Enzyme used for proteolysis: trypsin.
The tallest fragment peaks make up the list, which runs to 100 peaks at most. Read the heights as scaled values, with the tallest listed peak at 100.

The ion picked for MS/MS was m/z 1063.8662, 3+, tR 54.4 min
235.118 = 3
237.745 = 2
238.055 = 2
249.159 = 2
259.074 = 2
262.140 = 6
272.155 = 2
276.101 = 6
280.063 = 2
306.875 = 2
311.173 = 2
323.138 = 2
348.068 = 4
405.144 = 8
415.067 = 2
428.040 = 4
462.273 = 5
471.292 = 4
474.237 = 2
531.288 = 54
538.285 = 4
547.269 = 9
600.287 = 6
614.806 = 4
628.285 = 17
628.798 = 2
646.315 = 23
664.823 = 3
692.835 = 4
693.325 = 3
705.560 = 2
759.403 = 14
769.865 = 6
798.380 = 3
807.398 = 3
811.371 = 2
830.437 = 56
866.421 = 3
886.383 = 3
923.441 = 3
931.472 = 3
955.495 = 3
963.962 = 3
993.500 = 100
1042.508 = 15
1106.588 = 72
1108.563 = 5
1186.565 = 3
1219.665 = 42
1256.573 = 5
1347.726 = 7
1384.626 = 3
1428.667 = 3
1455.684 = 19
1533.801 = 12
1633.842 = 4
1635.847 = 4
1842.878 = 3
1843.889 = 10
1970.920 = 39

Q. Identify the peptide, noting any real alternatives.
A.
- FGGTQHHRTAYAGATTGQQLLYALDEQVR - 0.99

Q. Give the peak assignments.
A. y4 531.29; b10²⁺ 547.27; a6 600.29; b6 628.29; b11²⁺ 628.80; y5 646.32; b13²⁺ 692.84; y6 759.40; b15-H2O²⁺ 769.87; y7 830.44; y8 993.50; b20²⁺ 1042.51; y9 1106.59; y10 1219.67; b11 1256.57; y11 1347.73; b14 1455.68; y14 1633.84; b18 1842.88; b19 1970.92